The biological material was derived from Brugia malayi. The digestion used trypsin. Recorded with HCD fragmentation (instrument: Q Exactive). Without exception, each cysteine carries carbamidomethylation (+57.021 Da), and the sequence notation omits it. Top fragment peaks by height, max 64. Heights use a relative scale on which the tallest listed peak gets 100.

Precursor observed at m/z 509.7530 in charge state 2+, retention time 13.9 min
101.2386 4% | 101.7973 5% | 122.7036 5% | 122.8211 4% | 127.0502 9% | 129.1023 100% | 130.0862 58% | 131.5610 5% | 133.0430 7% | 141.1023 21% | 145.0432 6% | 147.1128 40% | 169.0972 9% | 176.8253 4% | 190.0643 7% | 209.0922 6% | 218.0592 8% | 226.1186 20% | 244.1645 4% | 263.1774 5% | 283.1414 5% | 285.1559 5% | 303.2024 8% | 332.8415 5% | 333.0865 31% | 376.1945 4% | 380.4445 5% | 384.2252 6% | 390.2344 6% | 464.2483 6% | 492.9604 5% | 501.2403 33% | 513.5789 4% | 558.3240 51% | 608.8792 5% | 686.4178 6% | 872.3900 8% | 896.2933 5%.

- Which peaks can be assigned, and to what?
  147.1128: y1 +K; 303.2024: y3 +GV; 390.2344: y4 +S; 558.3240: y6 +PA; 686.4178: y7 +K; 218.0592: b2 +CG; 333.0865: b3 +D; 872.3900: b9; 129.1023: y1-H2O; 130.0862: y1-NH3; 133.0430: a1; 190.0643: a2; 501.2403: parent-NH3 2+; 141.1023: int PA-CO; 169.0972: int PA; 384.2252: int KPAS

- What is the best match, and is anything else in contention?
  CGDKPASGVK
Est. probability: 0.99

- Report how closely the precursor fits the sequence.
  The expected m/z is 509.7529, making the error +0.1 ppm.

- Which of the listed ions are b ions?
  b2, b3 and b9.

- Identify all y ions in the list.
  y1, y3, y4, y6 and y7.

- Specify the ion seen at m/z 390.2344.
  That's y4 at m/z 390.2344, in other words the last 4 residues (SGVK), charge 1+.